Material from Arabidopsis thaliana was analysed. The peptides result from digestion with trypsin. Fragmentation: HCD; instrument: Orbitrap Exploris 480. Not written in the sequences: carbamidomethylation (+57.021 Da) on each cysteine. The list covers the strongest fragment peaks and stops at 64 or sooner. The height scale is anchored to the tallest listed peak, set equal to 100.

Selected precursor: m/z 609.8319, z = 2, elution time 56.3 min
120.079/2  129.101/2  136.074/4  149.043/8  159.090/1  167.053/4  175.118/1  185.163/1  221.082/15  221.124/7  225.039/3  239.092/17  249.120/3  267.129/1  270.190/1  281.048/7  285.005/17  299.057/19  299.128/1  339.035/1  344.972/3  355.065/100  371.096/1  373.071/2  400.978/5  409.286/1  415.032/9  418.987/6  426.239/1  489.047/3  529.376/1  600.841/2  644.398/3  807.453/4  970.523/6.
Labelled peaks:
imm(F) 120.08
imm(Y) 136.07
y1 175.12
a2 221.12
b2 249.12
y4 529.38
y5 644.40
y6 807.45
y7 970.52
Leading candidate: TFYYDILKR
Estimated confidence: 90%
Explained intensity: 12%
Protein match: Magnesium protoporphyrin IX methyltransferase, chloroplastic (CHLM, Q9SW18)
Protein positions: 250-258